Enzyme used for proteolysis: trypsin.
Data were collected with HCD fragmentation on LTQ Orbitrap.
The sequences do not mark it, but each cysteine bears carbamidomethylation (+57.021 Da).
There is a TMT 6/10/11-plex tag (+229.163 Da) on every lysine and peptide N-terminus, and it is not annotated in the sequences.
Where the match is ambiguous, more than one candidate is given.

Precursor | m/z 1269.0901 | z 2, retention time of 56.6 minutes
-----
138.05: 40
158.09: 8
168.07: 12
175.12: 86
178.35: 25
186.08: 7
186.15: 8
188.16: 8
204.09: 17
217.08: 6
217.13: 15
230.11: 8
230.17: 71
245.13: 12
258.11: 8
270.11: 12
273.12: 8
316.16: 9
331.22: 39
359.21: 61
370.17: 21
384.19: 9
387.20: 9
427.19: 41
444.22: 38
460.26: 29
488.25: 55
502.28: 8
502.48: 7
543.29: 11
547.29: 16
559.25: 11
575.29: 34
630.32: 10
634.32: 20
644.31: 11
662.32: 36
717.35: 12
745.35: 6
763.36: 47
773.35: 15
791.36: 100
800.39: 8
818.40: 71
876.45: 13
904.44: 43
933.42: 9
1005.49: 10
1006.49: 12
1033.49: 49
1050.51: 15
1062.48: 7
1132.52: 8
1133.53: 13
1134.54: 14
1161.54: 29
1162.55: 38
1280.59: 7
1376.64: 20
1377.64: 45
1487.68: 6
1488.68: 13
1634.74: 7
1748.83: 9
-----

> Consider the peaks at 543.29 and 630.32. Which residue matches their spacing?
Observed difference: 87.03. Matching residue: serine (S). Residue mass: 87.03.

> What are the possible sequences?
{"EESSELEQPFAQDTSSVGPDR": "high, 99%"}

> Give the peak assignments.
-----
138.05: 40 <?>
158.09: 8 <y1-17>
168.07: 12 <?>
175.12: 86 <y1>
178.35: 25 <?>
186.08: 7 <?>
186.15: 8 <?>
188.16: 8 <?>
204.09: 17 <?>
217.08: 6 <internal ES>
217.13: 15 <internal PF-28>
230.11: 8 <internal EQ-28>
230.17: 71 <whole tag>
245.13: 12 <internal PF>
258.11: 8 <internal EQ>
270.11: 12 <internal GPD>
273.12: 8 <y2-17>
316.16: 9 <internal PFA>
331.22: 39 <a1>
359.21: 61 <b1>
370.17: 21 <y3-17>
384.19: 9 <?>
387.20: 9 <y3>
427.19: 41 <y4-17>
444.22: 38 <y4>
460.26: 29 <a2>
488.25: 55 <b2>
502.28: 8 <?>
502.48: 7 <?>
543.29: 11 <y5>
547.29: 16 <a3>
559.25: 11 <internal PFAQD>
575.29: 34 <b3>
630.32: 10 <y6>
634.32: 20 <a4>
644.31: 11 <b4-18>
662.32: 36 <b4>
717.35: 12 <y7>
745.35: 6 <?>
763.36: 47 <a5>
773.35: 15 <b5-18>
791.36: 100 <b5>
800.39: 8 <y8-18>
818.40: 71 <y8>
876.45: 13 <a6>
904.44: 43 <b6>
933.42: 9 <y9>
1005.49: 10 <a7>
1006.49: 12 <a7 13C>
1033.49: 49 <b7>
1050.51: 15 <?>
1062.48: 7 <?>
1132.52: 8 <y11>
1133.53: 13 <?>
1134.54: 14 <?>
1161.54: 29 <b8>
1162.55: 38 <b8 13C>
1280.59: 7 <?>
1376.64: 20 <y13>
1377.64: 45 <?>
1487.68: 6 <y14-17>
1488.68: 13 <?>
1634.74: 7 <?>
1748.83: 9 <?>
-----

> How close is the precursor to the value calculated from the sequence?
theoretical_mz=1269.0957; error=-4.4 ppm.

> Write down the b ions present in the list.
b1, b2, b3, b4, b5, b6, b7 and b8.

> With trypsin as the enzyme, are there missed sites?
No.

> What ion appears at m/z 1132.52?
m/z 1132.52 represents y11, namely the last 11 residues (AQDTSSVGPDR), charge 1+.